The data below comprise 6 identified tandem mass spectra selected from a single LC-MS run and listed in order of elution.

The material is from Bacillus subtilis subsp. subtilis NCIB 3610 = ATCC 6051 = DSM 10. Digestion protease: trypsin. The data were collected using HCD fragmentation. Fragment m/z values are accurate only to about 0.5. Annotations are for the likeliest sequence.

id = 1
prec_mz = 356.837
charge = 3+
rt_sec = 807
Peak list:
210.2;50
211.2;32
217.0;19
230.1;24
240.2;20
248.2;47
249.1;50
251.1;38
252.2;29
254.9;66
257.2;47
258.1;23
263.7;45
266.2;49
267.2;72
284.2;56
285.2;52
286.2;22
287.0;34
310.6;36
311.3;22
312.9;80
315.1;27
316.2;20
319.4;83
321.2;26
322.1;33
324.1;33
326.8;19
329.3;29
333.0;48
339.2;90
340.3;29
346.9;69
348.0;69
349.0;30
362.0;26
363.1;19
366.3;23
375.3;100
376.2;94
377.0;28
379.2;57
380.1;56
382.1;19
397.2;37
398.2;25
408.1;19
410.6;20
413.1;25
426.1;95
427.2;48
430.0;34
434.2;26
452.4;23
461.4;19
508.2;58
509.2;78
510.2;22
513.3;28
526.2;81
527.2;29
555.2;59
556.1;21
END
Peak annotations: y2 248.2 | y5 513.3 | y5(2+) 257.2 | y7(2+) 379.2 | y8(2+) 430.0 | a3 284.2
Hits:
- (pyro)-QVTDEHGATK [99%]

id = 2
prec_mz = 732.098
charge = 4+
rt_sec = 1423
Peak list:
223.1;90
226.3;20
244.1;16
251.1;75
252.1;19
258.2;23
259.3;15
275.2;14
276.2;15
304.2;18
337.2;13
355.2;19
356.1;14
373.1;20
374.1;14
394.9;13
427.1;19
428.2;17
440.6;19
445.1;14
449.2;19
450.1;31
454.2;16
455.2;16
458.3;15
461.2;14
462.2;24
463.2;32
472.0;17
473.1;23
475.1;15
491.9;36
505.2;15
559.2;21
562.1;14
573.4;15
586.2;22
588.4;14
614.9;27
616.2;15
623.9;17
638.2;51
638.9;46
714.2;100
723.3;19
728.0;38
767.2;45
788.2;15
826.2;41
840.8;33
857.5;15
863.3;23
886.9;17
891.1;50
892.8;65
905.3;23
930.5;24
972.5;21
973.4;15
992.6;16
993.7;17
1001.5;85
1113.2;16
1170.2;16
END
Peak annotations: y4(2+) 258.2 | y5 616.2 | y14(2+) 767.2 | y15(2+) 840.8 | y16(2+) 891.1 | y17(2+) 972.5 | y20(2+) 1113.2 | y21(2+) 1170.2 | y24(3+) 892.8 | b2 251.1 | b4 450.1 | b7 788.2 | b7(2+) 394.9 | b8(2+) 463.2 | b9(2+) 491.9 | b10(2+) 573.4 | b11(2+) 623.9 | b3-H2O 304.2 | a2 223.1 | b15(2+) or y22(3+) 826.2
Hits:
- HLAQHNSHGYTFAADVSSQEETSPRR [99%]

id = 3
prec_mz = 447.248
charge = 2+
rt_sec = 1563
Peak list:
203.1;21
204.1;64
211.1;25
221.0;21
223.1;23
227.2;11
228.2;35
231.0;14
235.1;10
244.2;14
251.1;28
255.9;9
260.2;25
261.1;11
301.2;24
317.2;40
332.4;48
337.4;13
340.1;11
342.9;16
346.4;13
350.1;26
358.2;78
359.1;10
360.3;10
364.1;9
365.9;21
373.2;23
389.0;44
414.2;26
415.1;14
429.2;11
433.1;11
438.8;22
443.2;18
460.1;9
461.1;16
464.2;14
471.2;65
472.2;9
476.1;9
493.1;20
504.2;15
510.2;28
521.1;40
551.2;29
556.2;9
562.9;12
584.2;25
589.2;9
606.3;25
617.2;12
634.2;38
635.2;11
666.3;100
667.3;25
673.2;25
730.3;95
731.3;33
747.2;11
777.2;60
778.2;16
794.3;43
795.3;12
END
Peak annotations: y2 260.2 | y3 373.2 | y4 510.2 | y5 673.2 | y6 730.3 | b2 221.0 | b4 521.1 | b5 634.2 | b6 747.2 | b5 13C 635.2 | y6 13C 731.3
Hits:
- YGYHIIK [99%]

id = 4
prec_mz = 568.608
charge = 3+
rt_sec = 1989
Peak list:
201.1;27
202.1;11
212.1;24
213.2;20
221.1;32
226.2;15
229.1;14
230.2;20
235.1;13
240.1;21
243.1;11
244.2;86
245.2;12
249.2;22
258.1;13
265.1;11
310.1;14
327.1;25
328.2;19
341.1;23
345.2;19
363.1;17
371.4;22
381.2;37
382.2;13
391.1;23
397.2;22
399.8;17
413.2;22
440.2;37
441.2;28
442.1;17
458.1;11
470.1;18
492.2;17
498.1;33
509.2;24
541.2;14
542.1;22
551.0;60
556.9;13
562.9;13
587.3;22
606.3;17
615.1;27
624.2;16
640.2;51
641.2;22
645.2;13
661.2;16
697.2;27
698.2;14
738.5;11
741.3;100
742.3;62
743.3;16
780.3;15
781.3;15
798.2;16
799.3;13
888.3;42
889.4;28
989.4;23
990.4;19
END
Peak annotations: y2 244.2 | y3 381.2 | y4 509.2 | y5 640.2 | y6 741.3 | y7 888.3 | y8 989.4 | y10(2+) 624.2 | b4 458.1 | y3-H2O 363.1 | b4-H2O 440.2 | b6-H2O 697.2 | b7-H2O 798.2 | b7-H2O(2+) 399.8 | y4-NH3 or y12(3+) 492.2 | y3 13C 382.2 | y5 13C 641.2 | y6 13C 742.3 | y7 13C 889.4
Hits:
- QTDLEQTFTMQHPK [99%]

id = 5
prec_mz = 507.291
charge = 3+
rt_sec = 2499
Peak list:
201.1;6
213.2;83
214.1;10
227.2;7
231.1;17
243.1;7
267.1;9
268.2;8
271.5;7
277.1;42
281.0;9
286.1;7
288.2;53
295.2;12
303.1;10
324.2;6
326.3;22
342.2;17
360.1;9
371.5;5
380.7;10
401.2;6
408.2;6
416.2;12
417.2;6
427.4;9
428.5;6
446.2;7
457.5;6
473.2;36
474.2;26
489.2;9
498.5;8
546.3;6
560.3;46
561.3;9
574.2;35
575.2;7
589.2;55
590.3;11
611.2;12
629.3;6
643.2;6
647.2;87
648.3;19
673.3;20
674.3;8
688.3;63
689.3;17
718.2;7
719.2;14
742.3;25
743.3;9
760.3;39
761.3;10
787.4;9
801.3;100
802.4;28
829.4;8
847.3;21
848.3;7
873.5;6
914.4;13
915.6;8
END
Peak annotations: y2 303.1 | y3 416.2 | y4 473.2 | y5 560.3 | y6 647.2 | y6(2+) 324.2 | y7 760.3 | y8 847.3 | b6 574.2 | b9 873.5 | y6-H2O 629.3 | y8-H2O 829.4 | a6 546.3 | y7(2+) or b8(2+) 380.7 | b7 or b14(2+) 673.3 | b8-H2O or y7-H2O 742.3 | y5 13C 561.3 | b6 13C 575.2 | y6 13C 648.3 | y7 13C 761.3 | y8 13C 848.3
Hits:
- KAGLGFVSLSSGLQR [99%]

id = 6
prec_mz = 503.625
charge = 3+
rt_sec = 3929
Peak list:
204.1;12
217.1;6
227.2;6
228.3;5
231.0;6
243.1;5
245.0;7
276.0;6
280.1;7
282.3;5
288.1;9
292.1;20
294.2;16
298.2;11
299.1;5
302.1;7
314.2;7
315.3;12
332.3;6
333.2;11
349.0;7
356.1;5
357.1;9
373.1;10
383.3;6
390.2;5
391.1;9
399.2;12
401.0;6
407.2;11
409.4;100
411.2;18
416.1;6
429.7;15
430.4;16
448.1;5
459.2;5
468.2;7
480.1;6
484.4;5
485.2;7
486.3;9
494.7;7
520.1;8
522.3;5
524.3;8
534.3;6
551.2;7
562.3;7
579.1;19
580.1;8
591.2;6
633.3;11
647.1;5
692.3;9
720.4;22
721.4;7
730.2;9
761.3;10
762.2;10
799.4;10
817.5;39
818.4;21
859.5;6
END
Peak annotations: y2 294.2 | y3 407.2 | y3(2+) 204.1 | y4 520.1 | y5 633.3 | y6 720.4 | y7 817.5 | y7(2+) 409.4 | b2 292.1 | b3 391.1 | b4 522.3 | b5 579.1 | b6 692.3 | y7-H2O 799.4 | b3-H2O 373.1 | b8-H2O(2+) 429.7 | b9-H2O(2+) 486.3 | b5 13C 580.1 | y6 13C 721.4 | y7 13C 818.4
Hits:
- YQVMGIPSLLIFK [99%]